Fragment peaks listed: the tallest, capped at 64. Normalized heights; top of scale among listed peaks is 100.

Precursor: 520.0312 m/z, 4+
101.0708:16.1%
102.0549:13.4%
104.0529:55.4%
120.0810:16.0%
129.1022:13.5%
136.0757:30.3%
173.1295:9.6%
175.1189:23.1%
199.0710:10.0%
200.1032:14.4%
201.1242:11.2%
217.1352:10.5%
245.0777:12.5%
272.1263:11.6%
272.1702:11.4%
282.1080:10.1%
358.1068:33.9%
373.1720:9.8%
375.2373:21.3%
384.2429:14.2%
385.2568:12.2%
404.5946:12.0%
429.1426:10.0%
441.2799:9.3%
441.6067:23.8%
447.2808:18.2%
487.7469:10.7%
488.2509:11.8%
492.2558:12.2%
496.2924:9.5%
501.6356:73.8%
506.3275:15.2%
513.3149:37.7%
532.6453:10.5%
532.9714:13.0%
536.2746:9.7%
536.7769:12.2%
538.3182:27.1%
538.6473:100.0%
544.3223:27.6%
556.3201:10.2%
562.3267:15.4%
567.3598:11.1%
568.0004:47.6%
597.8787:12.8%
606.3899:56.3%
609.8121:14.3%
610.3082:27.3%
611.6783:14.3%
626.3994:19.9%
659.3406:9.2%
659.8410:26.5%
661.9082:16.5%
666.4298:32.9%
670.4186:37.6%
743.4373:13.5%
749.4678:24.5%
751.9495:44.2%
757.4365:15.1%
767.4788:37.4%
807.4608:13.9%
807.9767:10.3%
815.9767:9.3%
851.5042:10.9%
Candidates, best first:
1. EDMAQYQSLIQRLGLRR (99%)
Molecular formula: C88H149N29O27S; Calculated mass: 2076.0898 Da; Share of listed intensity explained: 50%; Cleavages seen: 8 of 16; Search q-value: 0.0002; Source protein: Small ribosomal subunit protein uS15 (rpsO, B2UNB0); Organism: Akkermansia muciniphila; Measured neutral mass: 2076.096 Da; Stretches of unproven order: E1-D2, S8-L9, I10-R16
Matched peaks: {"101.0708": "immonium Q", "102.0549": "a1", "104.0529": "immonium M", "136.0757": "immonium Y", "173.1295": "int(SL-CO)", "175.1189": "y1", "200.1032": "int(AQ)", "201.1242": "int(SL)", "245.0777": "b2", "358.1068": "b3-H2O", "404.5946": "y10+++", "429.1426": "b4-H2O", "441.2799": "y7-NH3++", "447.2808": "y11+++", "501.6356": "y12+++", "506.3275": "y8++", "544.3223": "y13+++", "568.0004": "y14+++", "597.8787": "y10-NH3++", "606.3899": "y10++", "611.6783": "y15+++", "661.9082": "y11-NH3++", "670.4186": "y11++", "743.4373": "y12-NH3++", "751.9495": "y12++", "807.4608": "y13-NH3++", "815.9767": "y13++", "851.5042": "y14++"}

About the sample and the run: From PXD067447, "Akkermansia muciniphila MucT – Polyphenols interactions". organism=Akkermansia muciniphila ATCC BAA-835. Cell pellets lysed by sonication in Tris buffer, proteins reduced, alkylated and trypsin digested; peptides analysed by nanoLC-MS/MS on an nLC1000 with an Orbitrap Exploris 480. Recorded for this sample: strain: MucT (ATCC BAA-835); material: cells; medium: basal medium; treatment: vehicle control; time: 12 h. The proteins had been digested by trypsin. Mass spectrometer Orbitrap Exploris 480, fragmentation HCD.